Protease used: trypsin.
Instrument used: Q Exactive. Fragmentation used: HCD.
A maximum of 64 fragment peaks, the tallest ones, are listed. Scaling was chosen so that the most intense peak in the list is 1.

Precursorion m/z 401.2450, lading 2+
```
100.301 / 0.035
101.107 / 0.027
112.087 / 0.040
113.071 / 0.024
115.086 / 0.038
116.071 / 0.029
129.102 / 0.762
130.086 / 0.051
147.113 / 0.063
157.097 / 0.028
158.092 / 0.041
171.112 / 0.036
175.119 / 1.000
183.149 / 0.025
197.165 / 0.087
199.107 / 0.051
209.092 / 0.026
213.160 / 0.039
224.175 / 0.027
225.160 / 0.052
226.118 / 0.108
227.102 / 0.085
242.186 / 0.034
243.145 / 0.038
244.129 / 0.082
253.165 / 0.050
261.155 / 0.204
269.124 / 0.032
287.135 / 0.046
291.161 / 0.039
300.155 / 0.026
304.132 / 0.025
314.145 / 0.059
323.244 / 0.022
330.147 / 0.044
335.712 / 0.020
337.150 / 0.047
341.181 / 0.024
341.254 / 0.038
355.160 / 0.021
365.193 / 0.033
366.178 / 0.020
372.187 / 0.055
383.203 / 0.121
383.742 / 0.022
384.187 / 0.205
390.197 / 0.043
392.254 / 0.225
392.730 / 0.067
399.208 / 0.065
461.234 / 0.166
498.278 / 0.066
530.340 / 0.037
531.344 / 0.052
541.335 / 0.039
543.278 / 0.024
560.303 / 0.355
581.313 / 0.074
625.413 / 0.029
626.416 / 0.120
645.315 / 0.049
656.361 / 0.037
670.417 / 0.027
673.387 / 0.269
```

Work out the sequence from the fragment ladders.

A neutral mass of 800.475 Da follows from the precursor at m/z 401.2450 with charge 2+.

With water plus a proton (19.018) as the starting point, the y ladder from the C-terminus reads:
y1 147.113: +128.095 = K
y2 261.155: +114.042 = N
y3 390.197: +129.042 = E
y4 461.234: +71.037 = A
y5 560.303: +99.069 = V
y6 673.387: +113.084 = L/I
From the last y ion to the intact peptide (MH+): 128.10 = K

b fragments, read from the N-terminus, starting with one proton (1.007):
b2 242.186: +241.179 = a gap consistent with K + L/I
b3 341.254: +99.068 = V
b5 541.335: +200.081 = a gap consistent with A + E
Subtract the last b ion from the whole peptide (MH+, less water): 242.14 = a gap consistent with E + L/I, or K + N

The assignment is KLVAENK, and calculation gives its mass as 800.476 Da. Caveat: nothing in these steps tells L from I.

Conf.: 0.99
What each peak is: {"147.113": "y1+ +K", "261.155": "y2+ +N", "390.197": "y3+ +E", "461.234": "y4+ +A", "560.303": "y5+ +V", "673.387": "y6+ +L", "242.186": "b2+ +KL", "341.254": "b3+ +V", "541.335": "b5+ +AE", "129.102": "y1-H2O+", "130.086": "y1-NH3+", "243.145": "y2-H2O+", "244.129": "y2-NH3+", "372.187": "y3-H2O+", "543.278": "y5-NH3+", "656.361": "y6-NH3+", "224.175": "b2-H2O+", "225.160": "b2-NH3+", "323.244": "b3-H2O+", "101.107": "a1+", "392.730": "parent-NH3++", "300.155": "VAE internal"}